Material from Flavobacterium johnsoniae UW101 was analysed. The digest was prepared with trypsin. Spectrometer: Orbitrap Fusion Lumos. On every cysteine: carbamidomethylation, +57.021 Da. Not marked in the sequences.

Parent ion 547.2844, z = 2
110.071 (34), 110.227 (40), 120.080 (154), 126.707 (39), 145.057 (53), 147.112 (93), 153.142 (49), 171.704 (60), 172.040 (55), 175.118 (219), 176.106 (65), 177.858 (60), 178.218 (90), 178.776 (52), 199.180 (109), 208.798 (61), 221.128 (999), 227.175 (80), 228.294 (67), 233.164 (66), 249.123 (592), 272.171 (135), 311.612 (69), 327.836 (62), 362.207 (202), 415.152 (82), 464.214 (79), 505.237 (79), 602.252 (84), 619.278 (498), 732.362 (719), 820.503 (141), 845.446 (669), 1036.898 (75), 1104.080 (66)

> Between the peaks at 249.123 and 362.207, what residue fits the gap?
Gap: 113.084 | Match: leucine or isoleucine (L/I) | Residue mass: 113.084

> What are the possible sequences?
TFLLNTNDR, almost certain, 99%

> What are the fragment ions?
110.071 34 unknown
110.227 40 unknown
120.080 154 F immonium
126.707 39 unknown
145.057 53 unknown
147.112 93 unknown
153.142 49 unknown
171.704 60 unknown
172.040 55 unknown
175.118 219 y1
176.106 65 unknown
177.858 60 unknown
178.218 90 unknown
178.776 52 unknown
199.180 109 internal LL-28
208.798 61 unknown
221.128 999 a2
227.175 80 internal LL
228.294 67 unknown
233.164 66 unknown
249.123 592 b2
272.171 135 unknown
311.612 69 unknown
327.836 62 unknown
362.207 202 b3
415.152 82 unknown
464.214 79 unknown
505.237 79 y4
602.252 84 y5-17
619.278 498 y5
732.362 719 y6
820.503 141 unknown
845.446 669 y7
1036.898 75 unknown
1104.080 66 unknown